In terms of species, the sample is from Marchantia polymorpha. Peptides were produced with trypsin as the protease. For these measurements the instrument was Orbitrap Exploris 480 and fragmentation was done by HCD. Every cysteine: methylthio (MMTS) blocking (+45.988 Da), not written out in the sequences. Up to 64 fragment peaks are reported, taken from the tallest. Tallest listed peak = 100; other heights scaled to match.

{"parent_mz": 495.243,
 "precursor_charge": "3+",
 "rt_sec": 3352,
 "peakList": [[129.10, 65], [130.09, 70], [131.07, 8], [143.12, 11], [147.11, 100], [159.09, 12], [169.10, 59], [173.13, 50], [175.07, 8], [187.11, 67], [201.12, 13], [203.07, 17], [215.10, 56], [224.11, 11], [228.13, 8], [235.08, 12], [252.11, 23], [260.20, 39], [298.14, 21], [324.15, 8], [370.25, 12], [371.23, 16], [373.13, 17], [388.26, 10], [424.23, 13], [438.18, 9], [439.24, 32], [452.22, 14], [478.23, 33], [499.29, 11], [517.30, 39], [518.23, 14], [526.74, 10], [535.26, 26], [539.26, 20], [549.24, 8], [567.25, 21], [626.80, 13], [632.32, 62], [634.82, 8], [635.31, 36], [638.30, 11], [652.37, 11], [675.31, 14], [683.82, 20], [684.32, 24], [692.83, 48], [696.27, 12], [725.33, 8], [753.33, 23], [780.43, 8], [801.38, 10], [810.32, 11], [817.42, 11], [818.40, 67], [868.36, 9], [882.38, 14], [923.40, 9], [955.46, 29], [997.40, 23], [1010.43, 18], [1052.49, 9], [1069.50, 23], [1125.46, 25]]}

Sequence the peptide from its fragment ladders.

Precursor (3+) at m/z 495.243: neutral mass 1482.707 Da.

y series (read from the C-terminus; start 19.018, water plus a proton):
y1 147.11: +128.09 = K
y2 260.20: +113.09 = L/I
y3 388.26: +128.06 = Q
y4 517.30: +129.04 = E
y5 632.32: +115.02 = a mass that would fit D
y6 818.40: +186.08 = W
y7 955.46: +137.06 = H
y8 1069.50: +114.04 = N
From the end of the y ladder to the whole peptide (MH+): 414.21 = a gap of unknown composition

Result: {414.21}NHW{115.02}EQLK, incomplete where a mass is shown. Read L as L or I.

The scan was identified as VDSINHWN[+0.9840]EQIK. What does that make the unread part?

414.21 Da is VDSI, whose residues add up to 414.211.
115.02 Da is N[+0.9840], whose residues add up to 115.027.
Total: 1482.710 Da calculated, 1482.707 Da from the precursor.

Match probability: 99%
Peaks accounted for: 147.11 -> y1 | 260.20 -> y2 | 388.26 -> y3 | 517.30 -> y4 | 632.32 -> y5 | 818.40 -> y6 | 955.46 -> y7 | 478.23 -> y7 2+ | 1069.50 -> y8 | 535.26 -> y8 2+ | 635.31 -> y10 2+ | 692.83 -> y11 2+ | 215.10 -> b2 | 129.10 -> y1-H2O | 130.09 -> y1-NH3 | 370.25 -> y3-H2O | 371.23 -> y3-NH3 | 499.29 -> y4-H2O | 801.38 -> y6-NH3 | 526.74 -> y8-NH3 2+ | 626.80 -> y10-NH3 2+ | 683.82 -> y11-H2O 2+ | 684.32 -> y11-NH3 2+ | 187.11 -> a2 | 173.13 -> int(SI-CO) | 175.07 -> int(DS-CO) | 201.12 -> int(SI) | 203.07 -> int(DS) | 224.11 -> int(NH-CO) | 228.13 -> int(IN) | 252.11 -> int(NH) | 324.15 -> int(HW) | 373.13 -> int(N[+0.9840]EQ) | 452.22 -> int(SINH) | 159.09 -> immonium W